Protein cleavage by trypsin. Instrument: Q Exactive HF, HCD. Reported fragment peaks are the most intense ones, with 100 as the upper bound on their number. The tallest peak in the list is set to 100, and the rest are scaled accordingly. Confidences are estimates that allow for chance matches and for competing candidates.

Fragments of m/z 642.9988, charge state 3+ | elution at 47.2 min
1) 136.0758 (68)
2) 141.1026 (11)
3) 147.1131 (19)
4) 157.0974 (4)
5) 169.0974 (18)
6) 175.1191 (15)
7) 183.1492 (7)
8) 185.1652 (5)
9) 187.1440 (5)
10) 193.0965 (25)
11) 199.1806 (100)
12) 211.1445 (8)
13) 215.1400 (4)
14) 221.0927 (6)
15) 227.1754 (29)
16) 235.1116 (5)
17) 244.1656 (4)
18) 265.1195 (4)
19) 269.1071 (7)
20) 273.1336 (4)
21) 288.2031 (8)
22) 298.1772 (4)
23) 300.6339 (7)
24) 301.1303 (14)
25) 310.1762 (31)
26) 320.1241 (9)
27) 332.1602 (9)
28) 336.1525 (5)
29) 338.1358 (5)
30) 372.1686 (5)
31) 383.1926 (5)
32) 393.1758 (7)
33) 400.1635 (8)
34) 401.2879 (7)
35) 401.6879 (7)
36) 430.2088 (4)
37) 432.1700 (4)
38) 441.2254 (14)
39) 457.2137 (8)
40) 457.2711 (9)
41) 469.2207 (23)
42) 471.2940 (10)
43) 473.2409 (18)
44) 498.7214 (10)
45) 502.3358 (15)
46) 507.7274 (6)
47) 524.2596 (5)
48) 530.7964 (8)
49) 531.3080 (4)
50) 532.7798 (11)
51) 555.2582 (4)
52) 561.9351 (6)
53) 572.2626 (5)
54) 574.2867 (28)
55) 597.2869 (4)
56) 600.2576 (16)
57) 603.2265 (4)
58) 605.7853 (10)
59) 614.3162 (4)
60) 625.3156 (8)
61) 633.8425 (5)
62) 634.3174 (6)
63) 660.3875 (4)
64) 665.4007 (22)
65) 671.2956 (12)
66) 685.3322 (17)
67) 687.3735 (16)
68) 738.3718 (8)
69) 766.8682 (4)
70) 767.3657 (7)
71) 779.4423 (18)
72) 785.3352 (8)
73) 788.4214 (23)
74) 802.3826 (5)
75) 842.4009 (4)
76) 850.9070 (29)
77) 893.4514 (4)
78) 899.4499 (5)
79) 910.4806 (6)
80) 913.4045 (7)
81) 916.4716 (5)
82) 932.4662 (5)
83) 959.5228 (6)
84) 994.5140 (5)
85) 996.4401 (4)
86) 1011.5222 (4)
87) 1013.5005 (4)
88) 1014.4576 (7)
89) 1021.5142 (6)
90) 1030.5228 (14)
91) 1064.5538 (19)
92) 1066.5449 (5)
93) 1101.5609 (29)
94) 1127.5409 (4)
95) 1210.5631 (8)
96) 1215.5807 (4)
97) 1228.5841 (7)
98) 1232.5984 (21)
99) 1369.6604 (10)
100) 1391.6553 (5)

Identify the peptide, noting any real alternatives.
1. ILPAYHMANQTLTYYK (99%)

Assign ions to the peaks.
136.0758 immonium Y | 141.1026 int PA-CO | 147.1131 y1 | 169.0974 int PA | 183.1492 int LP-CO | 187.1440 int TL-CO | 199.1806 a2 | 211.1445 int LP | 215.1400 int TL | 227.1754 b2 | 265.1195 int TY | 269.1071 int HM | 273.1336 int YH-CO | 301.1303 int YH | 310.1762 y2 | 332.1602 int PAY | 372.1686 int AYH | 432.1700 int YHM | 469.2207 int PAYH | 473.2409 y3 | 574.2867 y4 | 600.2576 int PAYHM | 671.2956 int PAYHMA | 685.3322 y11++ | 687.3735 y5 | 766.8682 y12++ | 767.3657 y12++ isotope | 788.4214 y6 | 802.3826 y13++ | 842.4009 y14-NH3++ | 850.9070 y14++ | 899.4499 y7-NH3 | 916.4716 y7 | 1013.5005 y8-NH3 | 1030.5228 y8 | 1101.5609 y9 | 1215.5807 y10-NH3 | 1232.5984 y10 | 1369.6604 y11

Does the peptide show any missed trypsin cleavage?
No missed cleavages.

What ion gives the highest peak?
The peak at m/z 199.1806 comes from a2, that is, the first 2 residues (IL), charge 1+, minus CO.